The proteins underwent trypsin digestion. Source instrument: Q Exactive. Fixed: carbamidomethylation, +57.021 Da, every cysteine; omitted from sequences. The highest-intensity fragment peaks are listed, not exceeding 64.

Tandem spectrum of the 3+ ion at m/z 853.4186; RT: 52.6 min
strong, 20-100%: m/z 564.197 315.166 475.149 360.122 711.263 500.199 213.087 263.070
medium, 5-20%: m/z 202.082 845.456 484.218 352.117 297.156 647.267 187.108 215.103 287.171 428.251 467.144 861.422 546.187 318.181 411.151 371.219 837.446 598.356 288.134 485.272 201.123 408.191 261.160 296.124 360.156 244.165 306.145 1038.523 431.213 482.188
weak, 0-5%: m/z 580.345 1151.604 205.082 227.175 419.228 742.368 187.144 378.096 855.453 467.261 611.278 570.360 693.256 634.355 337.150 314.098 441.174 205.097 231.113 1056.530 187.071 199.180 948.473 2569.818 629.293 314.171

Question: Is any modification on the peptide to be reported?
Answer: Yes - oxidation on M22.

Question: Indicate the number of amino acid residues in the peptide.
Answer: Length: 24 residues.

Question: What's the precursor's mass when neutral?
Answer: 2557.234 Da, found by subtracting 1.00728 from the m/z and multiplying the difference by 3.

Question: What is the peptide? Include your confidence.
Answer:
- NSLLGIEGANSIFTGFLLFPDM[Oxidation]DA (0.99)

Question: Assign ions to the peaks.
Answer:
205.08 y2+
352.12 y3+
467.14 y4+
564.20 y5+
711.26 y6+
202.08 b2+
315.17 b3+
428.25 b4+
485.27 b5+
598.36 b6+
855.45 b9+
1056.53 b11+
187.07 y2-H2O+
500.20 y5-CH4SO+
546.19 y5-H2O+
647.27 y6-CH4SO+
693.26 y6-H2O+
297.16 b3-H2O+
467.26 b5-H2O+
580.35 b6-H2O+
837.45 b9-H2O+
1038.52 b11-H2O+
1151.60 b12-H2O+
287.17 a3+
570.36 a6+
199.18 internal LL-CO
201.12 internal SL
205.10 internal GF
213.09 internal PD
227.18 internal LL
261.16 internal IF
263.07 internal DM[Oxidation]
288.13 internal FTG-H2O
306.15 internal FTG
318.18 internal GFL
360.12 internal PDM[Oxidation]
360.16 internal FPD
378.10 internal DM[Oxidation]D
419.23 internal IFTG
475.15 internal PDM[Oxidation]D

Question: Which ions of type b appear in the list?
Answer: b2, b3, b4, b5, b6, b9 and b11.

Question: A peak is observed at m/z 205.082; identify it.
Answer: The ion y2+ accounts for m/z 205.082: the last 2 residues (DA), charge 1+.

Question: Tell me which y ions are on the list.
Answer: y2, y3, y4, y5 and y6.

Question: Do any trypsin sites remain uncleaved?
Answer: No missed sites.